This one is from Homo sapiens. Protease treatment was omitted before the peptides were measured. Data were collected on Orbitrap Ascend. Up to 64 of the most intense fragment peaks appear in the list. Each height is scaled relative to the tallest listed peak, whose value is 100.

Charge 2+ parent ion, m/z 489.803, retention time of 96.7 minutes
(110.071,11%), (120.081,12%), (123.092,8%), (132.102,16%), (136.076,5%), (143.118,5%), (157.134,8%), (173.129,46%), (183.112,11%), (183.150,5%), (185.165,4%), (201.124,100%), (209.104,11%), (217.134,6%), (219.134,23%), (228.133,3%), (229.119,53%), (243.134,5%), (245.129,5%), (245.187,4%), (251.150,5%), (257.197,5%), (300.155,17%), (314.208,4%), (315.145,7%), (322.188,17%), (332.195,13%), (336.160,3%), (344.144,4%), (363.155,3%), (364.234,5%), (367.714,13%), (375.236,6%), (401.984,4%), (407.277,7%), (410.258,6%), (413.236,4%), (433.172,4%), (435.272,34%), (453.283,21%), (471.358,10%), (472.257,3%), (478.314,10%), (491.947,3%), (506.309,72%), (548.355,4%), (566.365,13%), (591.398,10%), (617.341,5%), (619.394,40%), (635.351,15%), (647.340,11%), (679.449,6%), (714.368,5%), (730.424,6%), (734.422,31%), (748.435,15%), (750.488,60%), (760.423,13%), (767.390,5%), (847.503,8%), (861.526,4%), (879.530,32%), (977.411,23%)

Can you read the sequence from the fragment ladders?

The precursor's neutral mass is 977.591 Da, given m/z 489.803 and charge 2+.

Stepping through the y ions from the C-terminus, beginning from water plus a proton (19.018):
y1 132.102: +113.084 = L/I
y2 245.187: +113.085 = L/I
y4 453.283: +208.096 = perhaps A + H (order unknown)
y5 566.365: +113.082 = L/I
y6 679.449: +113.084 = L/I
y7 750.488: +71.039 = A
y8 879.530: +129.042 = E
The gap from the last y ion to the whole peptide (MH+) is 99.07, which corresponds to V

b ions read from the N-terminal end; the starting point is a proton (1.007):
b2 229.119: +228.112 = perhaps D + L/I, or E + V, or M + P (order unknown)
b3 300.155: +71.036 = A
b4 413.236: +113.081 = L/I
b ion 734.422: +321.186 = a gap, left open
b ion 847.503: +113.081 = L/I
From the last b ion up to MH+ less water: 113.09 = L/I

Result: VEALL(208.096 Da)LL, incomplete where a mass is shown. I and L are not distinguished.

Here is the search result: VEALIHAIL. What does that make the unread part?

The gap of 208.096 is HA, calculated 208.096.
Calculated mass 977.591 Da; observed 977.591 Da.

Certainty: firm, 99%
Labelled peaks: 110.071 is imm. H, 132.102 is y1, 201.124 is a2, 209.104 is internal HA, 229.119 is b2, 245.187 is y2, 251.150 is internal IH, 300.155 is b3, 322.188 is internal IHA, 332.195 is b6(2+), 364.234 is internal LIH, 367.714 is b7(2+), 413.236 is b4, 435.272 is y4-H2O, 453.283 is y4, 566.365 is y5, 679.449 is y6, 734.422 is b7, 750.488 is y7, 847.503 is b8, 861.526 is y8-H2O, 879.530 is y8